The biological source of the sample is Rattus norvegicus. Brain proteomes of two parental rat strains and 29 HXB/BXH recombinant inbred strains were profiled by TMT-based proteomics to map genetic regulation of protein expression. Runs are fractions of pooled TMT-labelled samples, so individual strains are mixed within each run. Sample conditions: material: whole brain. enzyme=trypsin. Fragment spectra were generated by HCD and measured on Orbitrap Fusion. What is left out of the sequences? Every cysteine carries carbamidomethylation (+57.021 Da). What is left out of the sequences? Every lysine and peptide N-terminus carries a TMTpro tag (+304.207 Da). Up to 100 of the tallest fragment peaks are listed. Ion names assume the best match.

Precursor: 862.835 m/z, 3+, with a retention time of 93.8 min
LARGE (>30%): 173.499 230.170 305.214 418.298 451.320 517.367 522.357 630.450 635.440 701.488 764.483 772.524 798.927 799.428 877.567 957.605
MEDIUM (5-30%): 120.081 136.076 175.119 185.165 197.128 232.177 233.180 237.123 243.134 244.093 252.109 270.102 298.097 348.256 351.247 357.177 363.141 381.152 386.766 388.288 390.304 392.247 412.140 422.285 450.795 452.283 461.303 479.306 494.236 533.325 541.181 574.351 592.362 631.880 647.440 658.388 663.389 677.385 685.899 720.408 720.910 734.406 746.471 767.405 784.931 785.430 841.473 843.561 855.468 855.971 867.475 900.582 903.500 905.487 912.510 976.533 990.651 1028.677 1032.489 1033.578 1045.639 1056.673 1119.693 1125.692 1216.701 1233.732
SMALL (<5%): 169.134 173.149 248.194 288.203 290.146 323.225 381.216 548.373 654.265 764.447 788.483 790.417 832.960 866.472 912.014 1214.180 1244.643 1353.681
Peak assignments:
| m/z | ion |
|---|---|
| 451.32 | y1 +K |
| 522.36 | y2 +A |
| 635.44 | y3 +L |
| 764.48 | y4 +E |
| 877.57 | y5 +L |
| 990.65 | y6 +L |
| 1119.69 | y7 +E |
| 1233.73 | y8 +N |
| 685.90 | y9(2+) +H |
| 418.30 | b1 +I |
| 517.37 | b2 +V |
| 630.45 | b3 +L |
| 701.49 | b4 +A |
| 772.52 | b5 +A |
| 843.56 | b6 +A |
| 900.58 | b7 +G |
| 957.61 | b8 +G |
| 1056.67 | b9 +V |
| 1216.70 | b10 +C |
| 677.39 | b11(2+) +H |
| 734.41 | b12(2+) +N |
| 798.93 | b13(2+) +E |
| 855.47 | b14(2+) +L |
| 912.01 | b15(2+) +L |
| 976.53 | b16(2+) +E |
| 746.47 | y4-H2O |
| 790.42 | b13-NH3(2+) |
| 903.50 | b15-NH3(2+) |
| 390.30 | a1 |
| 1028.68 | a9 |
| 243.13 | internal EL |
| 244.09 | internal NE |
| 252.11 | internal HN |
| 270.10 | internal CH-CO |
| 298.10 | internal CH |
| 357.18 | internal NEL |
| 363.14 | internal HNE-H2O |
| 381.15 | internal HNE |
| 412.14 | internal CHN |
| 494.24 | internal HNEL |
| 541.18 | internal CHNE |
| 305.21 | whole tag |
| 799.43 | b13(2+) iso1 |
| 855.97 | b14(2+) iso1 |
| 912.51 | b15(2+) iso1 |
ID: IVLAAAGGVCHNELLELAK
Probability: 99%
Competing matches: nothing close
Theoretical neutral mass: 2585.4860 Da | Backbone bonds with an ion: 18 of 18 | Species: Rattus norvegicus | Measured neutral mass: 2585.483 Da | Order taken from the database: none